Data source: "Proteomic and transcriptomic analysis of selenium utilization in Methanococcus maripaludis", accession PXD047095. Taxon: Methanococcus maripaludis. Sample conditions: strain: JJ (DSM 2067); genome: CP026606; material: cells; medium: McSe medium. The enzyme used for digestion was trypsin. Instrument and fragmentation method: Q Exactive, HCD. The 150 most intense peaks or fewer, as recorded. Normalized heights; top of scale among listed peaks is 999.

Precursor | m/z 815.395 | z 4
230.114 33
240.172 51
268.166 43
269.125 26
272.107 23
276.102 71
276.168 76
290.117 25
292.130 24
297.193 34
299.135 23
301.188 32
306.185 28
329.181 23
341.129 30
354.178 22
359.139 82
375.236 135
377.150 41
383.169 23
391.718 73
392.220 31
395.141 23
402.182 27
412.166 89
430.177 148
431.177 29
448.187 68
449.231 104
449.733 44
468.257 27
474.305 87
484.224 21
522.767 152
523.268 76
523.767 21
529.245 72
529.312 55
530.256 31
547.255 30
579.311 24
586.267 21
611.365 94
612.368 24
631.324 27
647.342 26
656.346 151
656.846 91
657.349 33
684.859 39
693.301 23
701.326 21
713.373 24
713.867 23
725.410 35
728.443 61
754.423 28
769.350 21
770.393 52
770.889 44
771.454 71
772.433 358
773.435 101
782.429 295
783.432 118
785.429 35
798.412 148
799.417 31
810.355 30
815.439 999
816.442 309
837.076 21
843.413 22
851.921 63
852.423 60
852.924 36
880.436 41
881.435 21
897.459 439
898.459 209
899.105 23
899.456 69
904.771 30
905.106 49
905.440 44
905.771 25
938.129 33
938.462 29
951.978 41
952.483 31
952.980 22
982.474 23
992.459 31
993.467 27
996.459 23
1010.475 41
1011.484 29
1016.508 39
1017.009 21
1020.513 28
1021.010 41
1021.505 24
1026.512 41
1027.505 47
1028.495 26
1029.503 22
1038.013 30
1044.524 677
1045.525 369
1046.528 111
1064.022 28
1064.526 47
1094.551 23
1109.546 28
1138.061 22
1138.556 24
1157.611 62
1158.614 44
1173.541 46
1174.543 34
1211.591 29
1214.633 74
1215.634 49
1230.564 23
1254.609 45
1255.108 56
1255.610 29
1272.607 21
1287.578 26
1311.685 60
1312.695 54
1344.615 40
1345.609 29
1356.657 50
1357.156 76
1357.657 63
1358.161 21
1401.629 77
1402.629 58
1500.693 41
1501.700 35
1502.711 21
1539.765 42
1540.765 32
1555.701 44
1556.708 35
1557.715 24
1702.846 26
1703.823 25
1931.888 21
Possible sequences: {"SMGTAVGFSFFSHSIYGGGGPGIFN[+0.9840]GNHVVTR": "confident, 99%"}
Calculated monoisotopic mass: 3257.5353 Da
Intensity explained: 61%
Cleavages seen: 23 of 31
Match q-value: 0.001
Observed mass: 3257.551 Da
Stretches of unproven order: S1-G3, G7-F8, S9-F11, S14-I15, T31-R32
Assignments: 230.114 [int(GTA)], 268.166 [int(PGI)], 269.125 [int(GGGP)], 272.107 [int(MGT-H2O)], 276.102 [b3], 276.168 [y2], 290.117 [int(MGT)], 292.130 [int(GFS)], 306.185 [y5(2+)], 329.181 [int(GTAV)], 359.139 [b4-H2O], 375.236 [y3], 377.150 [b4], 391.718 [y7(2+)], 392.220 [y7(2+) iso1], 430.177 [b5-H2O], 431.177 [b5-H2O iso1], 448.187 [b5], 449.231 [y8(2+)], 449.733 [y8(2+) iso1], 474.305 [y4], 522.767 [y9(2+)], 523.268 [y9(2+) iso1], 523.767 [y9(2+) iso2], 529.245 [b6-H2O], 547.255 [b6], 579.311 [y10(2+)], 586.267 [b7-H2O], 611.365 [y5], 612.368 [y5 iso1], 647.342 [y12-H2O(2+)], 656.346 [y12(2+)], 656.846 [y12(2+) iso1], 657.349 [y12(2+) iso2], 684.859 [y13(2+)], 713.373 [y14(2+)], 725.410 [y6], 770.393 [y16(2+)], 770.889 [y16(2+) iso1], 782.429 [y7], 783.432 [y7 iso1], 843.413 [y17-NH3(2+)], 851.921 [y17(2+)], 852.423 [y17(2+) iso1], 852.924 [y17(2+) iso2], 880.436 [y8-NH3], 881.435 [y8-NH3 iso1], 897.459 [y8], 898.459 [y8 iso1], 899.456 [y8 iso2], 904.771 [y26(3+)], 905.106 [y26(3+) iso1], 905.440 [y26(3+) iso2], 905.771 [y26(3+) iso3], 951.978 [y19(2+)], 952.483 [y19(2+) iso1], 952.980 [y19(2+) iso2], 1020.513 [y20(2+)], 1021.010 [y20(2+) iso1], 1021.505 [y20(2+) iso2], 1026.512 [y9-H2O], 1027.505 [y9-NH3], 1044.524 [y9], 1045.525 [y9 iso1], 1046.528 [y9 iso2], 1064.022 [y21(2+)], 1064.526 [y21(2+) iso1], 1157.611 [y10], 1158.614 [y10 iso1], 1214.633 [y11], 1215.634 [y11 iso1], 1230.564 [b25-NH3(2+)], 1254.609 [y24(2+)], 1255.108 [y24(2+) iso1], 1255.610 [y24(2+) iso2], 1311.685 [y12], 1312.695 [y12 iso1], 1356.657 [y26(2+)], 1357.156 [y26(2+) iso1], 1357.657 [y26(2+) iso2], 1358.161 [y26(2+) iso3], 1539.765 [y16], 1540.765 [y16 iso1], 1702.846 [y17]